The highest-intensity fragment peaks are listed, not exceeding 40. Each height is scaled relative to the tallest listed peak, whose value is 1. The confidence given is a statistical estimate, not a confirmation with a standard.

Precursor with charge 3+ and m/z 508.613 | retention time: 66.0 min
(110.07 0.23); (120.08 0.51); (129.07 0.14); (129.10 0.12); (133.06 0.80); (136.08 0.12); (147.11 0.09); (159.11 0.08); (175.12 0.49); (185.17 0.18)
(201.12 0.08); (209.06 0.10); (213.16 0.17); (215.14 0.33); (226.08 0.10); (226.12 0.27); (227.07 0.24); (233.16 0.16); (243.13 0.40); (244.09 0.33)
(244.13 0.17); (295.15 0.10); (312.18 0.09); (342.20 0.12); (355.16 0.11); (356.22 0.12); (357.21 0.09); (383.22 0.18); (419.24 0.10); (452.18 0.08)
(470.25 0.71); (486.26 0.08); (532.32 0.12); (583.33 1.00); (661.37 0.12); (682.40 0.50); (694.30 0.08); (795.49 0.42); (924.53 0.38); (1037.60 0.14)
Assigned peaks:
immonium H	110.07
y1	175.12
VL-CO internal	185.17
LS internal	201.12
VL internal	213.16
LE-CO internal	215.14
b2-H2O	226.08
GSV-H2O internal	226.12
b2-NH3	227.07
LE internal	243.13
b2	244.09
GSV internal	244.13
y2-NH3	295.15
y2	312.18
VLE internal	342.20
LEL internal	356.22
GSVL internal	357.21
y3	383.22
y4	470.25
y5	583.33
y6	682.40
y7	795.49
y8	924.53
y9	1037.60
Top candidate: DQGSVLELVLSAHR
Certainty: near certain, 99%
Formula: C65H110N20O22; Monoisotopic mass: 1522.8104 Da; Matched intensity: 71%; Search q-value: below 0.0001; Measured neutral mass: 1522.817 Da; Stretches of unproven order: D1-Q2, G3-V5

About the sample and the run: Digestion protease: trypsin. Acquired with HCD fragmentation.